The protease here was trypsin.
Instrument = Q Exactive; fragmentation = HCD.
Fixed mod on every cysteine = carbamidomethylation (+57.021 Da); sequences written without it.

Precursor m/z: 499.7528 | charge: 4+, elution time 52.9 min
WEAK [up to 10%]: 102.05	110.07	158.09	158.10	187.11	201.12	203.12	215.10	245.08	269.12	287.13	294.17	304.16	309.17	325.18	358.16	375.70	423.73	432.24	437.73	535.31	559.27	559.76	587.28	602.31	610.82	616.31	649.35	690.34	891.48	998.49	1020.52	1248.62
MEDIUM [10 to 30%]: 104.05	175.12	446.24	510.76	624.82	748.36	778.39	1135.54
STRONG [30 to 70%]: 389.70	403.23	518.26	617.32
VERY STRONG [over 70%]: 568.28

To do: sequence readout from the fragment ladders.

The neutral mass of the precursor (m/z 499.7528, 4+) is 1994.982 Da.

y ions read from the C-terminal end; the starting point is water plus a proton (19.018):
y1 175.12: +156.10 = R
y2 304.16: +129.04 = E
y3 403.23: +99.07 = V
y4 518.26: +115.03 = D
y5 617.32: +99.06 = V
y6 748.36: +131.04 = M
Taking the last y ion from MH+ leaves 1247.63 = a gap, left open

b ions in order from the N-terminus, measured from a proton (1.007):
b2 294.17: +293.16 = a gap that fits H + R (order open)
b4 535.31: +241.14 = a gap that fits L/I + Q (order open)
b5 649.35: +114.04 = N
b6 778.39: +129.04 = E
b7 891.48: +113.09 = L/I
b8 1020.52: +129.04 = E
b9 1135.54: +115.02 = D
b10 1248.62: +113.08 = L/I

These steps get as far as [293.16 Da][241.14 Da]NELEDLMVDVER, leaving the gaps open. I and L are not distinguished.

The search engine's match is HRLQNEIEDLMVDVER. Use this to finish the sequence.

The gap of 293.16 is HR, calculated 293.160.
The gap of 241.14 is LQ, calculated 241.143.
Peptide mass: 1994.984 Da (calculated).

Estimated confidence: 0.99
Labelled peaks: 175.12 y1; 304.16 y2; 403.23 y3; 518.26 y4; 617.32 y5; 309.17 y5^2; 748.36 y6; 294.17 b2; 535.31 b4; 649.35 b5; 325.18 b5^2; 778.39 b6; 389.70 b6^2; 891.48 b7; 446.24 b7^2; 1020.52 b8; 510.76 b8^2; 1135.54 b9; 568.28 b9^2; 1248.62 b10; 624.82 b10^2; 690.34 b11^2; 158.09 y1-NH3; 287.13 y2-NH3; 437.73 b7-NH3^2; 559.27 b9-H2O^2; 559.76 b9-NH3^2; 616.31 b10-NH3^2; 187.11 internal VD-CO; 215.10 internal VD; 245.08 internal ED; 358.16 internal IED; 102.05 imm(E); 104.05 imm(M); 110.07 imm(H)